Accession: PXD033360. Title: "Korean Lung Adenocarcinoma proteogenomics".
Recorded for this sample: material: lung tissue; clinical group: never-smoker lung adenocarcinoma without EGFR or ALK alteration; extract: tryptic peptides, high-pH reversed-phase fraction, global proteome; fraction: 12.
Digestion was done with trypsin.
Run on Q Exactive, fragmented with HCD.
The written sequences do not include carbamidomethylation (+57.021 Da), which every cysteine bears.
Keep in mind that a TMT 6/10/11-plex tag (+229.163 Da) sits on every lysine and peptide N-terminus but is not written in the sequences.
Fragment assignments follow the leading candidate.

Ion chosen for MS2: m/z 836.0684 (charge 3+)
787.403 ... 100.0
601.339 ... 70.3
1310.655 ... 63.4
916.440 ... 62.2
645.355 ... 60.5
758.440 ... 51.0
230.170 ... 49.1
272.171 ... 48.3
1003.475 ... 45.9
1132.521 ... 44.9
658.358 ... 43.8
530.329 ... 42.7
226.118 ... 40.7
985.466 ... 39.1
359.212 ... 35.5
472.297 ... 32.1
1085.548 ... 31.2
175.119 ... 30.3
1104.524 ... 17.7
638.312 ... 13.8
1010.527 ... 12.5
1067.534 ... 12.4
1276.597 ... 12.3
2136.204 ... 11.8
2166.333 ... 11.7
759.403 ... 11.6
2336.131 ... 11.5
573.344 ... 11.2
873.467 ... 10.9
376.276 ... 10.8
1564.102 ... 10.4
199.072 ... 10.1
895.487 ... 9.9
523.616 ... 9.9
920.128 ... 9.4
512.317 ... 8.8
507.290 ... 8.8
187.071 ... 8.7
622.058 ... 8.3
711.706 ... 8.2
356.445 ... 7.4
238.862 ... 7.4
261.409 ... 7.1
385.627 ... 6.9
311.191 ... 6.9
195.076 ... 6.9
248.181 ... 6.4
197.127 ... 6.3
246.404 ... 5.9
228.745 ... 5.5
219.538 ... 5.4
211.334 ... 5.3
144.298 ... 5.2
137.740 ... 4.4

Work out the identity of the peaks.
175.119: y1; 530.329: y4; 645.355: y5; 758.440: y6; 873.467: y7; 359.212: b1; 472.297: b2; 601.339: b3; 658.358: b4; 787.403: b5; 916.440: b6; 1003.475: b7; 1132.521: b8; 512.317: y4-H2O; 1085.548: y9-CH4SO; 1310.655: y11-CH4SO; 985.466: b7-H2O; 573.344: a3; 759.403: a5; 1104.524: a8; 187.071: internal EG; 226.118: internal PQ; 230.170: intact tag

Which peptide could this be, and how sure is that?
ELEGEESEPQEM[+15.9949]DIDEILR
Conf.: highly likely, 90%